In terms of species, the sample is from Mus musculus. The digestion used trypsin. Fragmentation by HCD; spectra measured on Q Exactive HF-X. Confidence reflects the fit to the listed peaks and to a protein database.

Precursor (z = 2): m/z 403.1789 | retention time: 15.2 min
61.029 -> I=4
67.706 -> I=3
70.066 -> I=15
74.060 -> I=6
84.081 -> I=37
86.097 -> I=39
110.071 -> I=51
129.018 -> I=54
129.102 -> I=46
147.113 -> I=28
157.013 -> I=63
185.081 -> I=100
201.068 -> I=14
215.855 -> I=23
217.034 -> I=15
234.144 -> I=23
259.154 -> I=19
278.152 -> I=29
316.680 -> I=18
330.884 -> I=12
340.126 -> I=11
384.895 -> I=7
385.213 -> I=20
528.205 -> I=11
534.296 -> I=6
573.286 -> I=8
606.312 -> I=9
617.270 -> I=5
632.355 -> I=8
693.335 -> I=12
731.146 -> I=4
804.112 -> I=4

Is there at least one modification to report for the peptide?
The answer is no.

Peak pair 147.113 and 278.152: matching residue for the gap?
It works out to 131.039, which fits methionine (M) (residue mass 131.040).

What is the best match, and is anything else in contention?
TSHSDMK [probable]

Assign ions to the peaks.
[(74.06, "a1"), (84.08, "imm. K-NH3"), (110.07, "imm. H"), (129.10, "y1-H2O"), (147.11, "y1"), (278.15, "y2"), (528.21, "b5"), (617.27, "y5")]

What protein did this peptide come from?
Transcriptional repressor p66 alpha (Gatad2a, Q8CHY6), residues 83 to 89.

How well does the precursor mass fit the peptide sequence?
The mass error is -0.4 ppm, as the calculated m/z is 403.1791.

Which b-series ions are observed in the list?
b5.